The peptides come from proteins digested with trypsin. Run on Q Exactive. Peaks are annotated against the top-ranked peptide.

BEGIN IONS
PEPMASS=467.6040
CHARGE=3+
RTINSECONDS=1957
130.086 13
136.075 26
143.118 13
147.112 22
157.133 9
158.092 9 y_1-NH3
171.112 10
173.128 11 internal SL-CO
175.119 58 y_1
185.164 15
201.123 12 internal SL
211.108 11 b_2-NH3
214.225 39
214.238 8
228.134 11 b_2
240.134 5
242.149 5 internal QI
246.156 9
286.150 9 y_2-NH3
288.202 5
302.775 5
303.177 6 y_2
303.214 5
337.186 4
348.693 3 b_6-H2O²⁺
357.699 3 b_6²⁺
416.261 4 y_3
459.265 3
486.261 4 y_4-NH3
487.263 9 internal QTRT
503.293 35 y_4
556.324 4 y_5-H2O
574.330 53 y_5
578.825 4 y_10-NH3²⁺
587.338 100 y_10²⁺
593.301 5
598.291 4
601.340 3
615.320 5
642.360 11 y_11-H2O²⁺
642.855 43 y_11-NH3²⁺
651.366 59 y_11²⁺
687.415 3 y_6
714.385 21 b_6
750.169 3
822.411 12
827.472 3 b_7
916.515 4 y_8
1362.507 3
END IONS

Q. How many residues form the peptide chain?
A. It contains 12 residues.

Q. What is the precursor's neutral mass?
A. 1399.790 Da, obtained as 3 × (m/z − 1.00728).

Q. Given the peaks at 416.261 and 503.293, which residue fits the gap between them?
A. The separation is 87.032, consistent with serine (S) at residue mass 87.032.

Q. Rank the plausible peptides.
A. VQTRTQIASLQR
Assignment confidence: 99%
Runners-up: none

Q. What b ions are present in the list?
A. b2, b6 and b7.

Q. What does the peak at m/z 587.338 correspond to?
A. The ion y_10²⁺ gives the peak at m/z 587.338; it corresponds to the last 10 residues (TRTQIASLQR), charge 2+.

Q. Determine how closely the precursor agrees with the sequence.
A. +0.4 ppm, based on a calculated m/z of 467.6038.